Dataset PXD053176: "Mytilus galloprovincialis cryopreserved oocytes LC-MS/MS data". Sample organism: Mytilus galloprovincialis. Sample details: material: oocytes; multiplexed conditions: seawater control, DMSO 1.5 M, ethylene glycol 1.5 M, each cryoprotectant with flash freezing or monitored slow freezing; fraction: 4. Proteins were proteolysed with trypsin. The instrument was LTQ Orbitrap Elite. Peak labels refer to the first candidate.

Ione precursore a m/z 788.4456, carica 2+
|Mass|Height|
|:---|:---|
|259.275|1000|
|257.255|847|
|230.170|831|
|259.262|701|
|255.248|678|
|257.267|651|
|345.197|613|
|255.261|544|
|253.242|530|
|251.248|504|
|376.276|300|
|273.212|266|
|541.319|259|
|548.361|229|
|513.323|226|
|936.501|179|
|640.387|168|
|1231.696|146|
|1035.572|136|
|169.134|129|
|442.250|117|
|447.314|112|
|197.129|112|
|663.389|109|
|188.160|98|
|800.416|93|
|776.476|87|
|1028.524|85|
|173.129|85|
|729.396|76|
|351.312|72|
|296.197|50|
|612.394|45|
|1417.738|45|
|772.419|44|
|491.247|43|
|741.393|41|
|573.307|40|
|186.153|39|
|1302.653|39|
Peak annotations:
230.170	intact tag
296.197	int PVV
345.197	b1+
376.276	y1+
442.250	b2+
447.314	y2+
513.323	a3+
541.319	b3+
548.361	y3+
612.394	a4+
640.387	b4+
663.389	y4+
772.419	a5+
776.476	y5+
800.416	b5+
936.501	y6+
1028.524	b7+
1035.572	y7+
1231.696	y9+
Call: [TMT6plex]-DPVVC[Carbamidomethyl]LDTAK[TMT6plex]
Confidence: 99%
Next best: n/a
Elemental formula: C63[13C]8H120N14[15N]2O21S
Precursor mass error: +1.4 ppm
Share of listed intensity explained: 37%
Observed mass: 1574.877 Da
Order not shown by the fragments: none